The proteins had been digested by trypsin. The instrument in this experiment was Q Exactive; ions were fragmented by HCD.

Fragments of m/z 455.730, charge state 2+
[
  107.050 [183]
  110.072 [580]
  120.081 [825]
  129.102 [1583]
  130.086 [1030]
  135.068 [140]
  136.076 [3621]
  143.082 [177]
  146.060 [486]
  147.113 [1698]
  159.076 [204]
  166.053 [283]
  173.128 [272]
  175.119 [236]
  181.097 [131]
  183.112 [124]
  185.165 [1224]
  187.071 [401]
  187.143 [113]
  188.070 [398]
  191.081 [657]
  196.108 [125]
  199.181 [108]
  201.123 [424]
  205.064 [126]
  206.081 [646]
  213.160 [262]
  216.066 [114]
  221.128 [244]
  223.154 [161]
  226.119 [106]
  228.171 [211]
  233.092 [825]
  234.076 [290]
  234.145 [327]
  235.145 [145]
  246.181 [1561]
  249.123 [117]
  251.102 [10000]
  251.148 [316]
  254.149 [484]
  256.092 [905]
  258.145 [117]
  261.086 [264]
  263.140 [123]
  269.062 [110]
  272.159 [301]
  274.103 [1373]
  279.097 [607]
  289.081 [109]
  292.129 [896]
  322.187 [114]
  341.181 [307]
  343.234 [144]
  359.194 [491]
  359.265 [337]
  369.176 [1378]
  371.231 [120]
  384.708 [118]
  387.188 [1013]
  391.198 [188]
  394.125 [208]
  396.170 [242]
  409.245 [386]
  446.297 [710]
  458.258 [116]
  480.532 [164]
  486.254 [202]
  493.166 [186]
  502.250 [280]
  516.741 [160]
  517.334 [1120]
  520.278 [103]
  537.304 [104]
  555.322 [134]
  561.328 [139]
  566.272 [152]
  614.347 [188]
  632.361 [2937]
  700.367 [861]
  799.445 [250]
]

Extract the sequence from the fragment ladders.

Neutral precursor mass: 909.445 Da, from m/z 455.730 at charge 2+.

y series from the C-terminal end, starting value H2O + H+ (19.018):
y1 147.113: +128.095 = K
y2 246.181: +99.068 = V
y3 359.265: +113.084 = L/I
y4 446.297: +87.032 = S
y5 517.334: +71.037 = A
y6 632.361: +115.027 = D
Gap between the last y ion and the whole peptide (MH+): 278.09 = perhaps D + Y, or F + M, or M + M(+15.99) (order unknown)

The b series goes from the N-terminus, and its starting value is a proton (1.007):
b2 279.097: +278.090 = perhaps D + Y, or F + M, or M + M(+15.99) (order unknown)
b3 394.125: +115.028 = D

Result: <278.090>DASLVK, incomplete where a mass is shown. I and L are not distinguished.

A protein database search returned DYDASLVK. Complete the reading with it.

- DY: calculated 278.090, observed 278.090
Peptide mass: 909.444 Da (calculated).

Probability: 99%
Assigned peaks: 129.102 y1-H2O | 130.086 y1-NH3 | 136.076 Imm-Y | 147.113 y1 | 159.076 int AS | 173.128 int SL-CO | 183.112 int SL-H2O | 185.165 int LV-CO | 187.071 int DA | 201.123 int SL | 213.160 int LV | 228.171 y2-H2O | 246.181 y2 | 251.102 a2 | 254.149 int ASL-H2O | 256.092 int DAS-H2O | 261.086 b2-H2O | 272.159 int ASL | 274.103 int DAS | 279.097 b2 | 359.265 y3 | 371.231 int ASLV | 387.188 int DASL | 394.125 b3 | 446.297 y4 | 517.334 y5 | 614.347 y6-H2O | 632.361 y6